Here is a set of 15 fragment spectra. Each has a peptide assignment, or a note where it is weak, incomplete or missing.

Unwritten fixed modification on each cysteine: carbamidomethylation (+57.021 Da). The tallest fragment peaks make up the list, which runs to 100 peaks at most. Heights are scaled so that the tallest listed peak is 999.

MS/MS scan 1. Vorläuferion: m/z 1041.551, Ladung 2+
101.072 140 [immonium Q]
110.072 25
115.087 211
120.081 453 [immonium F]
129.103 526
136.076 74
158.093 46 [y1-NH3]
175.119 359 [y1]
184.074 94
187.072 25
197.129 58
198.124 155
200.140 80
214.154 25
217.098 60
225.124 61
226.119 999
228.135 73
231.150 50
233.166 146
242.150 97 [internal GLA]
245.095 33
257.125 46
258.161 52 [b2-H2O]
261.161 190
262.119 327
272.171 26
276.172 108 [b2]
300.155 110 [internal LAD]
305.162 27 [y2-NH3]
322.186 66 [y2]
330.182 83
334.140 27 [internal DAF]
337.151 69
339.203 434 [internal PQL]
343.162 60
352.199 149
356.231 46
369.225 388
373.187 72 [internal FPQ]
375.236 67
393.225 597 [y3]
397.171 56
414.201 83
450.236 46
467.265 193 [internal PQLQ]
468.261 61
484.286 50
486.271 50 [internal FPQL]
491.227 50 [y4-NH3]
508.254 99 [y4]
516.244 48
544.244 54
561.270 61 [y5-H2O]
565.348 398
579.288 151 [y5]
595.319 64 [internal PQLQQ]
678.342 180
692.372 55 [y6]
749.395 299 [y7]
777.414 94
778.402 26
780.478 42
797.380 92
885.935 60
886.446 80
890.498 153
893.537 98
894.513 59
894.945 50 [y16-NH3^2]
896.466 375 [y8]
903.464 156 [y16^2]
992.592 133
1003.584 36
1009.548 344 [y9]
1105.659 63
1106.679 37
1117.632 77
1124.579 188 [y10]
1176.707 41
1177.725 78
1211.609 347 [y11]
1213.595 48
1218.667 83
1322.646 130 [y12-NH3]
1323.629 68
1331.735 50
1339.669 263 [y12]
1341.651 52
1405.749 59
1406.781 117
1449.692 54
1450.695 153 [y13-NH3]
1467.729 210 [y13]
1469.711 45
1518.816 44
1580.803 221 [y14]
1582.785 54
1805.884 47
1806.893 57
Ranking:
* KFPQLQQSDIFGLADAFR at M+1 [very high, 99%]
Modified residues: none | Share of listed intensity explained: 46% | Protein match: Fimbrin (fim, Q7RVP7) | Organism: Neurospora crassa

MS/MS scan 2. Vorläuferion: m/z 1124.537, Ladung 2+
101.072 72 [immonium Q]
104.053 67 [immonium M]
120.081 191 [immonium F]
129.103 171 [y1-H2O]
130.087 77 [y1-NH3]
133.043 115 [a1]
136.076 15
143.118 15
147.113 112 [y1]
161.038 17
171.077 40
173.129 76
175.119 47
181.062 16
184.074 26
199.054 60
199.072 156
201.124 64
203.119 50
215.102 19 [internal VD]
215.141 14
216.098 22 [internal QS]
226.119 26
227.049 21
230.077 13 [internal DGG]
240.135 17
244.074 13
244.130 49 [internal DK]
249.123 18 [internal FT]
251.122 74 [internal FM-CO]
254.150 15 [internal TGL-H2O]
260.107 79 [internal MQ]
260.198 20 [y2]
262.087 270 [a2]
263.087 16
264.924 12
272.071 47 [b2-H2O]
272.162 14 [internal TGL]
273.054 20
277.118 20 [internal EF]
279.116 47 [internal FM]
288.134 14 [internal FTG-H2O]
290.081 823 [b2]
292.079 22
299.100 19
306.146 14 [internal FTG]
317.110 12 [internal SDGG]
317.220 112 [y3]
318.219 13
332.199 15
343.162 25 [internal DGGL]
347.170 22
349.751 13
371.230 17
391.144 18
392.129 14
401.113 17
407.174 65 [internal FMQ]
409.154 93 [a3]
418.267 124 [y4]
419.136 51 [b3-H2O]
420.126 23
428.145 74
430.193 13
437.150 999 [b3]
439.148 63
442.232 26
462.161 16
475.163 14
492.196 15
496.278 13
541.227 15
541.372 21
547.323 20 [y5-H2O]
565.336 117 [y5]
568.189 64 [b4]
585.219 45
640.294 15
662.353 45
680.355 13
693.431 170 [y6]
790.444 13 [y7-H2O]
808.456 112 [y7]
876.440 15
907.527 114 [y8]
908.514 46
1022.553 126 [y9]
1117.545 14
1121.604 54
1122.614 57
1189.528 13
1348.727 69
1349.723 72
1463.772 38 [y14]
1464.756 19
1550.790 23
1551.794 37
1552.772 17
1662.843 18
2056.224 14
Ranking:
* CEFMQSDGGLVDVDKFTGLK at M+2 [very high, 98%]
Modified residues: only the fixed ones | Share of listed intensity explained: 72% | Protein match: 5-oxoprolinase (NCU04569, V5INS7) | Organism: Neurospora crassa

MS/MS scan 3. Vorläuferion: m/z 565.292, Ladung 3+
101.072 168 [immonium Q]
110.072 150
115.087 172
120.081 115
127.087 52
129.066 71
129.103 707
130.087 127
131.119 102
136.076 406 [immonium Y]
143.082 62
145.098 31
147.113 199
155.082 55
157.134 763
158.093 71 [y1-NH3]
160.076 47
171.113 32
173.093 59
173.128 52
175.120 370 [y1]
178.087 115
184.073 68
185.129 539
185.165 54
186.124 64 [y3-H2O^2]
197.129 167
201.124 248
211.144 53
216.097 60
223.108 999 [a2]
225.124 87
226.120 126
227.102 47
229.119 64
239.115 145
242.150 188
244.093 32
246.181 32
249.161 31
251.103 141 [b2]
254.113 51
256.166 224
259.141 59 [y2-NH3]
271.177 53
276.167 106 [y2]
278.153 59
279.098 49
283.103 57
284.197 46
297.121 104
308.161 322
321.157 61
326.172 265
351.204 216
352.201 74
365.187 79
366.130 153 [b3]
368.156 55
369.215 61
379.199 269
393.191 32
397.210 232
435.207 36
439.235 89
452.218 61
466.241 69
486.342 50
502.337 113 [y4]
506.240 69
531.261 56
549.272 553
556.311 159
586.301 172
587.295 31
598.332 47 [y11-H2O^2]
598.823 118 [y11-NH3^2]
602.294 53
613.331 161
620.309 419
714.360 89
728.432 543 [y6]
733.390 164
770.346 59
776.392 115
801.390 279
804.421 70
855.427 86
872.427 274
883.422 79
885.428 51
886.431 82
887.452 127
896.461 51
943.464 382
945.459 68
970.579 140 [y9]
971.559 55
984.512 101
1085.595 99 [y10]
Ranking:
* SYDLQDGGKPELITR at M+2 [very high, 98%]
Modified residues: none | Share of listed intensity explained: 24% | Protein match: Ribosomal RNA-processing protein 8 (NCU05293, Q7S905) | Organism: Neurospora crassa

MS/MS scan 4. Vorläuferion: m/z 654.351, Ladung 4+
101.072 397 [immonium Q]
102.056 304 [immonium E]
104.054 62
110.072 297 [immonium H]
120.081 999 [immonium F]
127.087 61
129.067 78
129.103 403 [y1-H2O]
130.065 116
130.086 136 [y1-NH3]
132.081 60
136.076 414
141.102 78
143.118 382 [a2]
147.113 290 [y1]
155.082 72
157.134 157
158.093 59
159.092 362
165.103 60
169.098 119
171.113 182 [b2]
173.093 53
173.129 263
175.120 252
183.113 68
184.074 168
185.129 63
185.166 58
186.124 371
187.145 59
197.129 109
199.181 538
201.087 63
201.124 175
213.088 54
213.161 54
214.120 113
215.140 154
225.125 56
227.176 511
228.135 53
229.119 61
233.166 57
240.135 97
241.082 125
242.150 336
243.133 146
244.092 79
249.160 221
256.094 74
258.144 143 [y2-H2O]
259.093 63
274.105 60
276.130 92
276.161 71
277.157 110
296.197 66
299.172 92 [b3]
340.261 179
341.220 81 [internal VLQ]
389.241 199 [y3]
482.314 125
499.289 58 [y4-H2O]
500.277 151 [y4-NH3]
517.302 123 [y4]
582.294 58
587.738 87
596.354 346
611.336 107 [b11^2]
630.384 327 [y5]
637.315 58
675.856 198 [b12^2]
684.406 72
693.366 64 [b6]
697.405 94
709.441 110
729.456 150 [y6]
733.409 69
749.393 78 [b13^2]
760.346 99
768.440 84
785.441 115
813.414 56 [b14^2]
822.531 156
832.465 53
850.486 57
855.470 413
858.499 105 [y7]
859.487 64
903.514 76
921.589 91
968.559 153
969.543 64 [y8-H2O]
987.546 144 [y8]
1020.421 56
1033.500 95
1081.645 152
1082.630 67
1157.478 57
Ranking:
* GIQKEHSKLEAEFQEEVLQLEK at M+2 [very high, 98%]
Modified residues: none | Share of listed intensity explained: 37% | Protein match: Nucleosome assembly protein (naf-1, F5HGC3) | Organism: Neurospora crassa

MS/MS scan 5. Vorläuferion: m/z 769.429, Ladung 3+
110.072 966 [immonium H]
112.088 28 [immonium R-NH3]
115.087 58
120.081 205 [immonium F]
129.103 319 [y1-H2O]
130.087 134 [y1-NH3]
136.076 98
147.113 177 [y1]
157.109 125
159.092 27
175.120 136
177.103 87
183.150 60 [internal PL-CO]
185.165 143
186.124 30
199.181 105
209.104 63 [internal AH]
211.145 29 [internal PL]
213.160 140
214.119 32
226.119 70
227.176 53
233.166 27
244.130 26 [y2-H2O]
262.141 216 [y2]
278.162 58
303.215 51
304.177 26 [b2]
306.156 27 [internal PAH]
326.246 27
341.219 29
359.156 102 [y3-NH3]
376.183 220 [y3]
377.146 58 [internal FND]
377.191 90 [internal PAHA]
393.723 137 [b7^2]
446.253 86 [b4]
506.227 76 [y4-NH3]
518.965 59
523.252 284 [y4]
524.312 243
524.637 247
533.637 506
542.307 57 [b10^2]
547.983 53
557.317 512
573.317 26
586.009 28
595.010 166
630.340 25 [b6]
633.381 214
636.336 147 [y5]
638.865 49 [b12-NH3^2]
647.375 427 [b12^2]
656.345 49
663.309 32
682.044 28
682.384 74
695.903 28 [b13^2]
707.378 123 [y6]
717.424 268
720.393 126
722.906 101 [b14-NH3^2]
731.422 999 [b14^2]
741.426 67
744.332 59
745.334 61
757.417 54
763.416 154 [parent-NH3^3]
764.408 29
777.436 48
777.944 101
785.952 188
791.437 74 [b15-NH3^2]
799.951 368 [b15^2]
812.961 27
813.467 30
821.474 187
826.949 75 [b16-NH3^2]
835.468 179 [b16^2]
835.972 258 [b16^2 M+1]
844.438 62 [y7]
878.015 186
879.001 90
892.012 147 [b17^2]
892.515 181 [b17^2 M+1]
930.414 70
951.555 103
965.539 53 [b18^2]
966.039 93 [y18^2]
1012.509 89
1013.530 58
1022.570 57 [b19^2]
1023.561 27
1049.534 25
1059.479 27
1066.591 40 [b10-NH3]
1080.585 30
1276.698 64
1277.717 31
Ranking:
* RFAAPSRPLSPLPAHALFNDK at M+1 [very high, 99%]
Modified residues: none | Share of listed intensity explained: 56% | Protein match: Probable ATP-citrate synthase subunit 1 (B14D6.310, Q8X097) | Organism: Neurospora crassa

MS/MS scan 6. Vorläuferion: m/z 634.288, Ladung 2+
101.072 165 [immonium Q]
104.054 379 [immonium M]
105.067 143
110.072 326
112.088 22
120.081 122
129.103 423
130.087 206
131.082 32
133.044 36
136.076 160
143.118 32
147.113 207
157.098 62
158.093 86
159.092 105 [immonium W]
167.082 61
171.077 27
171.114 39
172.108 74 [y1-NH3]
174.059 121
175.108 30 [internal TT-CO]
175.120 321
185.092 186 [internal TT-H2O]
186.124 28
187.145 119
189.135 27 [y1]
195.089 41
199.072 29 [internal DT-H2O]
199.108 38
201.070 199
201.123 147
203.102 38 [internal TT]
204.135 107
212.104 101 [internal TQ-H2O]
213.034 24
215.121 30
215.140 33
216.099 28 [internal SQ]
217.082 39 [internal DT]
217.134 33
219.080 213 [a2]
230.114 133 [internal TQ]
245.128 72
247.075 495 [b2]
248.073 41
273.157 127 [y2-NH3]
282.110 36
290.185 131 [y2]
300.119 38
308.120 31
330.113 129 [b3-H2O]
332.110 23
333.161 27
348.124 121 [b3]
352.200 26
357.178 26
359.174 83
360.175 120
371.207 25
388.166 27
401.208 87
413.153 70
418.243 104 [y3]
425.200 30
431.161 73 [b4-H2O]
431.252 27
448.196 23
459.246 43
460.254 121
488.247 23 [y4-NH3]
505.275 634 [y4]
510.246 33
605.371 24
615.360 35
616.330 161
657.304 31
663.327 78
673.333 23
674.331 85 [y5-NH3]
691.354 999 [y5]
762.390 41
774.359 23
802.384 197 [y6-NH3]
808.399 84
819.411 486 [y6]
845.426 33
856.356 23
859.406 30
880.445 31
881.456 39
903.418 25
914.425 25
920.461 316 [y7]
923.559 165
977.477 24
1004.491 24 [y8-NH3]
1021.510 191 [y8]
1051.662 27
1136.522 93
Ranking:
* MDTTQWSQTR[+14.0157] [high, 85%]
Modified residues: methylation on R10 | Share of listed intensity explained: 52% | Protein match: Elongation factor 1-alpha (tef-1, Q01372) | Organism: Neurospora crassa

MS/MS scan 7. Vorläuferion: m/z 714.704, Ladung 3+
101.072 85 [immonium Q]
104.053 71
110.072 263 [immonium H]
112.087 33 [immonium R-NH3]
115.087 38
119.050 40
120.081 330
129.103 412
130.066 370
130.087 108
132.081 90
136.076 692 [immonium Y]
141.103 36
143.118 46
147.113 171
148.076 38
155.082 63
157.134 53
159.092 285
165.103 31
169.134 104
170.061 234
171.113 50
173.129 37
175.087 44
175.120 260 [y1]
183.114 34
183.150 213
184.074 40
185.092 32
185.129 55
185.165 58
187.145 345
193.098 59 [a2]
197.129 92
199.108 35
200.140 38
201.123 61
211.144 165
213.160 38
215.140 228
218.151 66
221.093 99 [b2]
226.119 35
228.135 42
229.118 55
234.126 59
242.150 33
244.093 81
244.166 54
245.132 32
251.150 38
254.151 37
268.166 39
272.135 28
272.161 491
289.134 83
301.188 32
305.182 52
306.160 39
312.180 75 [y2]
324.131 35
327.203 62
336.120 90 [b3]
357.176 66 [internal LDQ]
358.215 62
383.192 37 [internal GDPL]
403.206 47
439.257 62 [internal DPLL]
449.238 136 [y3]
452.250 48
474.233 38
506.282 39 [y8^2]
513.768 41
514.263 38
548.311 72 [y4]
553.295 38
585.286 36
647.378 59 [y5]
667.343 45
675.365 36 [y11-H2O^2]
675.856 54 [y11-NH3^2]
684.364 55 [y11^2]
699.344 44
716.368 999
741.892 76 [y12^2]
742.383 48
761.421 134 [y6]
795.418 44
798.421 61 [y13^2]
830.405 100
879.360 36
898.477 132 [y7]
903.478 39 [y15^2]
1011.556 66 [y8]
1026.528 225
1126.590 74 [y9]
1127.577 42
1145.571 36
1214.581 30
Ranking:
* YGDPLLDQLDIHNVVHHR at M+1 [very high, 99%]
Modified residues: none | Share of listed intensity explained: 28% | Protein match: Plasma membrane phosphatase required for sodium stress response (NCU08380, V5IR54) | Organism: Neurospora crassa

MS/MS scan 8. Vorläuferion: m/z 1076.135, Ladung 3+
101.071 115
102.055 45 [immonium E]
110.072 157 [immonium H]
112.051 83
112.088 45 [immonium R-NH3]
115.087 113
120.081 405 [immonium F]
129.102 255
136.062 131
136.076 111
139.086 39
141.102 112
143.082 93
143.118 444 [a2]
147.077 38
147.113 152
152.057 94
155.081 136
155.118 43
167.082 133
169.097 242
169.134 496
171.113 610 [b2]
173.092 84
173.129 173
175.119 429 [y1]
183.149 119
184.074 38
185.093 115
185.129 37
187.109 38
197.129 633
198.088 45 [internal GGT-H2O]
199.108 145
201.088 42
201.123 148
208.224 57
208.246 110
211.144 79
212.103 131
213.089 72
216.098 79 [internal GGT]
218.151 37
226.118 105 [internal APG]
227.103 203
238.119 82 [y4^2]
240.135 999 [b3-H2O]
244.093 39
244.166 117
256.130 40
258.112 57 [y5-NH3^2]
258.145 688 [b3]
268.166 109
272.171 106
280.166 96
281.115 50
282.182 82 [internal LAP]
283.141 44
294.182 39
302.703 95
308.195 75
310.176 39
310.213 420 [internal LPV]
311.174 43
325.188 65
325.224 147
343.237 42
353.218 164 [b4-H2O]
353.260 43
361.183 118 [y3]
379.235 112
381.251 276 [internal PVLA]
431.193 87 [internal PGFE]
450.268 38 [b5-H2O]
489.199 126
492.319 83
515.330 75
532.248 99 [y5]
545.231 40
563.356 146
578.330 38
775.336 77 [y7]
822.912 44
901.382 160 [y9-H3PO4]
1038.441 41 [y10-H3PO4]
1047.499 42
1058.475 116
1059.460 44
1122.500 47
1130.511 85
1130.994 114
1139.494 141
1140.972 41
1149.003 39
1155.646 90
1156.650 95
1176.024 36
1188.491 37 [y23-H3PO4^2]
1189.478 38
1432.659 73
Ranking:
* AVSLPVLAPGFENGGTSPNS[+79.9663]LHGS[+79.9663]NEGNGER at M+2 [very low, 30%]
* AVSLPVLAPGFENGGTS[+79.9663]PNSLHGS[+79.9663]NEGNGER at M+2 [very low, 15%]
The doubt is over which residue is modified.

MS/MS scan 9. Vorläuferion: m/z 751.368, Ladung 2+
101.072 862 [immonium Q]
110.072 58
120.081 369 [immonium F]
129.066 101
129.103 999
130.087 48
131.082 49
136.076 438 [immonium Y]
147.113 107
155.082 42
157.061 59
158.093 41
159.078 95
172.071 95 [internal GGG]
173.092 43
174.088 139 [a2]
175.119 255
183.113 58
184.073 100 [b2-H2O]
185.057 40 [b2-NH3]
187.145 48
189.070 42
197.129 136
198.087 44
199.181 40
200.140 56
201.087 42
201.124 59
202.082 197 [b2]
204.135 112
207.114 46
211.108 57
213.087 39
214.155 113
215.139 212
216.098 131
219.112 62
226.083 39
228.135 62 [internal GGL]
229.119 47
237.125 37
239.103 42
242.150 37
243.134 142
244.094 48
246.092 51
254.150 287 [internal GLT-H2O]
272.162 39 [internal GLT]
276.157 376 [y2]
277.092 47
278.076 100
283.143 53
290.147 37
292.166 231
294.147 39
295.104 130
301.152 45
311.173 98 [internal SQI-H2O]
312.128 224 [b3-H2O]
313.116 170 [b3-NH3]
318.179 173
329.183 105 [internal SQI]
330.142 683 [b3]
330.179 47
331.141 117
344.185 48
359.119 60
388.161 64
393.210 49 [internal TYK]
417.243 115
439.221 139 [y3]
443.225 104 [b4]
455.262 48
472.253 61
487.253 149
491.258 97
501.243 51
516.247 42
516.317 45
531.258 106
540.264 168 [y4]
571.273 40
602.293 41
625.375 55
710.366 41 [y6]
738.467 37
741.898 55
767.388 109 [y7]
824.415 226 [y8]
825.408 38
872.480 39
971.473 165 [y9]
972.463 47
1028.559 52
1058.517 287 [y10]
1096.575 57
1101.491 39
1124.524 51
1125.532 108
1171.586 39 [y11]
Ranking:
* NSQISFGGGLTYKE at M+1 [very high, 99%]
Modified residues: none | Share of listed intensity explained: 48% | Protein match: Formamidase (NCU02361, V5IMK5) | Organism: Neurospora crassa

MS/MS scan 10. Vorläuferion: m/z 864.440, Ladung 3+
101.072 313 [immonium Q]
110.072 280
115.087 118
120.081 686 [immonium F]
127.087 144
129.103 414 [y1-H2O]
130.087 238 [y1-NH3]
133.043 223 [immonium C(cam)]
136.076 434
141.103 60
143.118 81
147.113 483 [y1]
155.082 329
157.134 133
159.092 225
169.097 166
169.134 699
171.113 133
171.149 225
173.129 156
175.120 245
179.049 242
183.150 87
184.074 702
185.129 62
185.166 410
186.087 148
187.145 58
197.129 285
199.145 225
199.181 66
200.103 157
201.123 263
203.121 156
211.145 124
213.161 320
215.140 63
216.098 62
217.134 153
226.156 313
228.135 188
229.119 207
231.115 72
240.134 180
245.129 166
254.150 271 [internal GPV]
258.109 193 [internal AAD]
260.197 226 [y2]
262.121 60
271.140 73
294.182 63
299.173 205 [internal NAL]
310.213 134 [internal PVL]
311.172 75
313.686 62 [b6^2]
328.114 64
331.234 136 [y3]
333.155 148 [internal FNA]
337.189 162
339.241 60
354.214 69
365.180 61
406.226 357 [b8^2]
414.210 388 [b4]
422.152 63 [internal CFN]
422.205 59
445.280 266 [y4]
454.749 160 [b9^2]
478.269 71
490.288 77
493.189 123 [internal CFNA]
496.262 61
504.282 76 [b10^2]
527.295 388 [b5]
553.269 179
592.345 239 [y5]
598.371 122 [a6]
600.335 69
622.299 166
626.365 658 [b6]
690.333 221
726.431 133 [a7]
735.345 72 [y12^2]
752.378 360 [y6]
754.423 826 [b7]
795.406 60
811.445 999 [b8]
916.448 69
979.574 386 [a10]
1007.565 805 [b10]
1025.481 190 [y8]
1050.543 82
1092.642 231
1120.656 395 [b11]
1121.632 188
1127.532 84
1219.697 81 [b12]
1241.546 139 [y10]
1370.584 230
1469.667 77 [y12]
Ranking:
* RAADLVQGPVLVEDTCLCFNALK at M+2 [very high, 99%]
Modified residues: only the fixed ones | Share of listed intensity explained: 51% | Protein match: Inosine triphosphate pyrophosphatase (B20D17.150, Q1K4R6) | Organism: Neurospora crassa

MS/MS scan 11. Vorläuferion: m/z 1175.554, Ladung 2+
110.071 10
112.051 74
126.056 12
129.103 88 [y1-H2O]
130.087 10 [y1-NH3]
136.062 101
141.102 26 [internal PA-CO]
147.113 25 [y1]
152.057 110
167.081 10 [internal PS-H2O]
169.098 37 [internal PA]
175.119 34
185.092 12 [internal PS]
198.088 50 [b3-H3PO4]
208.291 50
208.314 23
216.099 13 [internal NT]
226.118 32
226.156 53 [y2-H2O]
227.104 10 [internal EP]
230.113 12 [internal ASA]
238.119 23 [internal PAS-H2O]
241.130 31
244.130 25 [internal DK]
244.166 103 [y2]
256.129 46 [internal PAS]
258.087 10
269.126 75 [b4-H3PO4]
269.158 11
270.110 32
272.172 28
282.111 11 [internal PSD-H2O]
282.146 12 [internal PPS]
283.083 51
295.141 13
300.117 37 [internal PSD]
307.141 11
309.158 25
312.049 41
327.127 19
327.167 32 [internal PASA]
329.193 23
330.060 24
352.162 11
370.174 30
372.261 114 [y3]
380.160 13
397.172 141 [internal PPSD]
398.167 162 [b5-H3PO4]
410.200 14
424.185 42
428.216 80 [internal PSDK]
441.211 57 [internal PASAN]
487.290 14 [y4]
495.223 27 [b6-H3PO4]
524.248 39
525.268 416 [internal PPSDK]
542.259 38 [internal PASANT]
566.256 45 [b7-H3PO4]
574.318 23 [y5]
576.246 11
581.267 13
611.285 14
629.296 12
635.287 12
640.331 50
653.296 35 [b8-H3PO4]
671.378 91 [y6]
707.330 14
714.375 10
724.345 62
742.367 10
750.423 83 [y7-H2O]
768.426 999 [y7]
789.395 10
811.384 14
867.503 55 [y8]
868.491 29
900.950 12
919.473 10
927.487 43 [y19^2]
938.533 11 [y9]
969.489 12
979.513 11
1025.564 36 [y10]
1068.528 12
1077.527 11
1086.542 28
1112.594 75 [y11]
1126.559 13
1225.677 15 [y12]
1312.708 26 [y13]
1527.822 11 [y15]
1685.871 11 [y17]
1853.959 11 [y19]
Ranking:
* AGS[+79.9663]AEPASANTSISSAVPPSDKPK at M+1 [very high, 99%]
Modified residues: phosphorylation on S3 | Share of listed intensity explained: 72% | Protein match: SURF6-domain-containing protein (NCU06090, Q7S482) | Organism: Neurospora crassa

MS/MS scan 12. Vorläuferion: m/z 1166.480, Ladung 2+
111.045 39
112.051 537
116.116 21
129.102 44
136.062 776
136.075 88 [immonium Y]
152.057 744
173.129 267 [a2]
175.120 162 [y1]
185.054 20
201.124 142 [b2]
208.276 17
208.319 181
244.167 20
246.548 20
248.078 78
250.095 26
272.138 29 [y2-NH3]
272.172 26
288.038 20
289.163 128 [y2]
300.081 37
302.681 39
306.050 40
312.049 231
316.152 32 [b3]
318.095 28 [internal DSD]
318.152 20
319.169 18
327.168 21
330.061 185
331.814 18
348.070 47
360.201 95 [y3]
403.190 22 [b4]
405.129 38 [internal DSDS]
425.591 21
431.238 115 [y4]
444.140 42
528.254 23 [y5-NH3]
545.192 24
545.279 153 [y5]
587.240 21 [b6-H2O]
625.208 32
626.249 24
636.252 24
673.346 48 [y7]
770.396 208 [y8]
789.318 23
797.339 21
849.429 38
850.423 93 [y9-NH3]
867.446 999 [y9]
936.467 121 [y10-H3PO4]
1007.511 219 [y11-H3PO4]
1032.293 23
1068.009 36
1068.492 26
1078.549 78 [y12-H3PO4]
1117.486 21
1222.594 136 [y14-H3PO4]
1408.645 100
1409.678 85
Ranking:
* TVDSDSGYGEGSAAS[+79.9663]PPGANAANR at M+1 [very high, 99%]
Modified residues: phosphorylation on S15 | Share of listed intensity explained: 46% | Protein match: MAP kinase activator (NCU06593, Q7S9S2) | Organism: Neurospora crassa

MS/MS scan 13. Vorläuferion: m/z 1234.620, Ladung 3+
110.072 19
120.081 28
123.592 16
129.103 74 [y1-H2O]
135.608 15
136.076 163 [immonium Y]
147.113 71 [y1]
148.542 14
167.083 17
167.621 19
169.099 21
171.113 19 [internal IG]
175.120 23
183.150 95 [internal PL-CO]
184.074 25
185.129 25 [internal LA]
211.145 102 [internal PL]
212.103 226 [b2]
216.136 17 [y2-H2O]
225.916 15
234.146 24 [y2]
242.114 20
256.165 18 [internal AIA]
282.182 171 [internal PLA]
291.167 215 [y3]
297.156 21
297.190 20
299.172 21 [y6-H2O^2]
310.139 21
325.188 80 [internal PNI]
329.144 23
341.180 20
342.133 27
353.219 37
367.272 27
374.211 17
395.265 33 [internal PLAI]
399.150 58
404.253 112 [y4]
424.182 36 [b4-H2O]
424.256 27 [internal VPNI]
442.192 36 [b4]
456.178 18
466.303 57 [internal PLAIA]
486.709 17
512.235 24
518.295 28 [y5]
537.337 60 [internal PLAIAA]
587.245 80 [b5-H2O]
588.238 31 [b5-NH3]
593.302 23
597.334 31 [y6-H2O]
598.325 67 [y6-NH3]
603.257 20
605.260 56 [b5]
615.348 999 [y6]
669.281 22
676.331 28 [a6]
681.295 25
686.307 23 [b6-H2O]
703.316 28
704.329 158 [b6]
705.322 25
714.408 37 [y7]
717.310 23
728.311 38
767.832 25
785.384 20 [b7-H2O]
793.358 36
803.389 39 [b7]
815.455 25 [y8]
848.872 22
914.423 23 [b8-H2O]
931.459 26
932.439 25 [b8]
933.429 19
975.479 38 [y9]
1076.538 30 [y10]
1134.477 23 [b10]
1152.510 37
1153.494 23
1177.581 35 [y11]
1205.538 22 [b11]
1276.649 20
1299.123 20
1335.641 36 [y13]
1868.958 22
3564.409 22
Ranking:
* NPETYVVESDASSATYPLAIAAITGTTCTVPNIGSK at M+3 [very high, 99%]
Modified residues: only the fixed ones | Share of listed intensity explained: 77% | Protein match: Pentafunctional AROM polypeptide (aro-1, Q8X071) | Organism: Neurospora crassa

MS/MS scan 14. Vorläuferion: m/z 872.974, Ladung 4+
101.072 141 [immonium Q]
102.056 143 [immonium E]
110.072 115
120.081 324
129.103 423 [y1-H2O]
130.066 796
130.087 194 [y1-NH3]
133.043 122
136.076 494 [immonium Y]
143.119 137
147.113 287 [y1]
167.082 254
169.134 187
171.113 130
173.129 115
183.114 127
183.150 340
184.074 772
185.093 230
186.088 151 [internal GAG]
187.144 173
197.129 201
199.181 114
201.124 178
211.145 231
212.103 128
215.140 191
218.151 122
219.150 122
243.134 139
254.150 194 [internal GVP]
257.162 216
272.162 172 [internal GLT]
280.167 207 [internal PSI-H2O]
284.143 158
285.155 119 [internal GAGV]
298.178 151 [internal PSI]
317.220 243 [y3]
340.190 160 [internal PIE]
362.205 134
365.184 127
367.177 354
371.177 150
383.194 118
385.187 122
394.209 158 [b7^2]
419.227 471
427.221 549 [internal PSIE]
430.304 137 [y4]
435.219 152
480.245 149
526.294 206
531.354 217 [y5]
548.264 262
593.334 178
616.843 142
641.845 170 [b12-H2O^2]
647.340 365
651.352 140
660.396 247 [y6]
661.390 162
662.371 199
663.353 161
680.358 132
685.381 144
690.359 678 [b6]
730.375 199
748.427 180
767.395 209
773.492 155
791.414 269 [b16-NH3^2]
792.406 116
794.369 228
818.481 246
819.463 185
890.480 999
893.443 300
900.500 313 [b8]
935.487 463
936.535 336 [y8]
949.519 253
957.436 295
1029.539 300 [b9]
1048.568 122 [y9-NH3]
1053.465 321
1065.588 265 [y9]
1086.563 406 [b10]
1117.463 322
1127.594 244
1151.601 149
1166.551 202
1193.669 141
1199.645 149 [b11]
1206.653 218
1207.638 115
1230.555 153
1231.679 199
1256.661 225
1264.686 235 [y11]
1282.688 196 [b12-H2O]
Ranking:
* LRAEGYPIEGLTIGAGVPSIEVAQEYIETLGLK at M+2 [high, 90%]
Modified residues: none | Share of listed intensity explained: 33% | Protein match: Fatty acid synthase subunit beta (cel-2, V5IMJ4) | Organism: Neurospora crassa

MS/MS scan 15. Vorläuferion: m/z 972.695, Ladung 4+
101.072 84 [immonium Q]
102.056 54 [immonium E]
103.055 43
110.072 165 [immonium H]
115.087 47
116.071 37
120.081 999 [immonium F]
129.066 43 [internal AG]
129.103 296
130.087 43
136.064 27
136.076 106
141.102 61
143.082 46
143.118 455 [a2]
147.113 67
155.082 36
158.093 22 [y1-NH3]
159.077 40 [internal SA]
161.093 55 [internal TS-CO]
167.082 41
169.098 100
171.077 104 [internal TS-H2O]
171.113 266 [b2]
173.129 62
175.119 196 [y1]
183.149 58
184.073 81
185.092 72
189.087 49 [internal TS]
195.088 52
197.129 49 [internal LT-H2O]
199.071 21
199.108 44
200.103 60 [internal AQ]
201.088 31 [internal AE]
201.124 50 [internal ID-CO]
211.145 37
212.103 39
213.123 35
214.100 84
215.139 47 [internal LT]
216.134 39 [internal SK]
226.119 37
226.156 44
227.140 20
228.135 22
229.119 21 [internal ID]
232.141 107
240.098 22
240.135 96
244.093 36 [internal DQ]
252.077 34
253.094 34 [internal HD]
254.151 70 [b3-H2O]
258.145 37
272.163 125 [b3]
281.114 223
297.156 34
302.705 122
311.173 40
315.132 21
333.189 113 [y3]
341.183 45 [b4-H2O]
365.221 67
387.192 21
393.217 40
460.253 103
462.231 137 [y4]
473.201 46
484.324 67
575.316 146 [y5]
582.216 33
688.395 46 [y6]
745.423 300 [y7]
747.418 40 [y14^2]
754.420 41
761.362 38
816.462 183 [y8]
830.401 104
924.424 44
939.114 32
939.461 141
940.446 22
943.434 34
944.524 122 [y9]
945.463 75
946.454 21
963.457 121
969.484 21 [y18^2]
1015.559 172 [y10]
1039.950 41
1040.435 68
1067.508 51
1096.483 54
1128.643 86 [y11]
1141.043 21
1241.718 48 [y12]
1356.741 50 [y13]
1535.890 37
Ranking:
* GLTSSGS[+79.9663]TSESKFDQDEIDAEEHDLLAQAGLLESAR at M+1 [very low, 20%]
* GLTSSGSTS[+79.9663]ESKFDQDEIDAEEHDLLAQAGLLESAR at M+1 [very low, 20%]
* GLTSSGSTSES[+79.9663]KFDQDEIDAEEHDLLAQAGLLESAR at M+1 [very low, 20%]
* GLTSSGST[+79.9663]SESKFDQDEIDAEEHDLLAQAGLLESAR at M+1 [very low, 10%]
The doubt is over which residue is modified.

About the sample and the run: Source species: Neurospora crassa. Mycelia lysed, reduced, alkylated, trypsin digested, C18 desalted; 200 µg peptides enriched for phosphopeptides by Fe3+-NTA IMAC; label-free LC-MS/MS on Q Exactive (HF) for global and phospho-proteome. Enzyme: trypsin.